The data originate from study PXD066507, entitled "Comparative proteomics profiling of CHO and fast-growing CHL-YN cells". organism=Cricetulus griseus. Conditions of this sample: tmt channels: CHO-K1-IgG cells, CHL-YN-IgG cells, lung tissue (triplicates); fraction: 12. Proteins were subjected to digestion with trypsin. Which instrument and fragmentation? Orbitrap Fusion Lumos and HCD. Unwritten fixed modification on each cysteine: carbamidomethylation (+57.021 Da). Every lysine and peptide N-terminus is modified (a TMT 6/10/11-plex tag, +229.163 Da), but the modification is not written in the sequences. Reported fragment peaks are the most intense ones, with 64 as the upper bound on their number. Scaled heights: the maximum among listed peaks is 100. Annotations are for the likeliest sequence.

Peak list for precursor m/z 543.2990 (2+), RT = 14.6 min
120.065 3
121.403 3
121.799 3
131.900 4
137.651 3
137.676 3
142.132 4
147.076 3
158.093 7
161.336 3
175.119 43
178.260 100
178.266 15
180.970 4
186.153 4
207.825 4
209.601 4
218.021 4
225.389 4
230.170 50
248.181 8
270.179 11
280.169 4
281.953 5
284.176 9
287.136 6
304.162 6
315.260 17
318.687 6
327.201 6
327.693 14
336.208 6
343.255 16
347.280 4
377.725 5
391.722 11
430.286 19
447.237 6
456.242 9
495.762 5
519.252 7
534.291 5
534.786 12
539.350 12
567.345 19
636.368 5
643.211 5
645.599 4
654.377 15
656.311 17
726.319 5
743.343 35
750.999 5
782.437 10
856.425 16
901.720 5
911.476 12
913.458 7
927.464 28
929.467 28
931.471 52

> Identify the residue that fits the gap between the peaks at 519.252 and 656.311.
Observed 137.059, residue mass 137.059, matched to histidine (H).

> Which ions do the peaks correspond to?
{"175.119": "y1 +R", "304.162": "y2 +E", "519.252": "y4 +SQ", "656.311": "y5 +H", "743.343": "y6 +S", "343.255": "b1 +L", "430.286": "b2 +S", "567.345": "b3 +H", "654.377": "b4 +S", "327.693": "b4++", "782.437": "b5 +Q", "391.722": "b5++", "911.476": "b6 +E", "456.242": "b6++", "158.093": "y1-NH3", "287.136": "y2-NH3", "726.319": "y6-NH3", "636.368": "b4-H2O", "318.687": "b4-H2O++", "447.237": "b6-H2O++", "315.260": "a1", "539.350": "a3", "534.291": "prec-H2O++", "534.786": "prec-NH3++", "230.170": "tag ion"}

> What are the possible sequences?
#1 LSHSQER - 99%

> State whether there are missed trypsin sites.
Zero missed sites.

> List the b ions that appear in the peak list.
b1, b2, b3, b4, b5 and b6.

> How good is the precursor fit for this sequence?
The mass error is +0.6 ppm, as the calculated m/z is 543.2987.

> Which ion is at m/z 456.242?
Ion: b6++. m/z: 456.242. Corresponds to the first 6 residues (LSHSQE), charge 2+.